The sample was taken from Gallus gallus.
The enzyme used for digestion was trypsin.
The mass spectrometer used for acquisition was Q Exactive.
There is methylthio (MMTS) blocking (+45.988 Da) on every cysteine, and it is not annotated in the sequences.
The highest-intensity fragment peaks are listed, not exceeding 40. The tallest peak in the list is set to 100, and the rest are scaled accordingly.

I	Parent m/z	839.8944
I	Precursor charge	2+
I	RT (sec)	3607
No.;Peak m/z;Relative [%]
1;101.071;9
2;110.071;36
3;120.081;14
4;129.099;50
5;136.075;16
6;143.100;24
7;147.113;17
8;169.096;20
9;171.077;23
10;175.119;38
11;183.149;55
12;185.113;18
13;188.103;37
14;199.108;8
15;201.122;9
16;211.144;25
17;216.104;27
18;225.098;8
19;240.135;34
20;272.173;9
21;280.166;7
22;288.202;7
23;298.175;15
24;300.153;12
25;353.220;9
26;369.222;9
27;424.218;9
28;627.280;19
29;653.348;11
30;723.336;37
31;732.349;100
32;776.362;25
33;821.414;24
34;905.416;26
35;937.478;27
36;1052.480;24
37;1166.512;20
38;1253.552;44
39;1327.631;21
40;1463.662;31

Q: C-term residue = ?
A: Lysine, written K.

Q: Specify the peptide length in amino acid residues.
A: The peptide is 14 residues long.

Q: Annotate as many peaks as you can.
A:
y1 147.113
y3 424.218
y6 776.362
y7 905.416
y8 1052.480
y9 1166.512
y10 1253.552
y10++ 627.280
y12++ 732.349
y12-H2O++ 723.336
a2 188.103
PL-CO internal 183.149
TP internal 199.108
LS internal 201.122
PL internal 211.144
SH internal 225.098
PLS-H2O internal 280.166
PLS internal 298.175
Imm-Q 101.071
Imm-H 110.071
Imm-F 120.081
Imm-Y 136.075

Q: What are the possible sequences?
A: NTPLSNFESHQNYK
P(correct): 99%

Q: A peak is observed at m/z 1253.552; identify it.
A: m/z 1253.552 is y10: the last 10 residues (SNFESHQNYK), charge 1+.

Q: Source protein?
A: Isoleucine--tRNA ligase, cytoplasmic (IARS, A0A8V1AAK5), residues 202 to 215.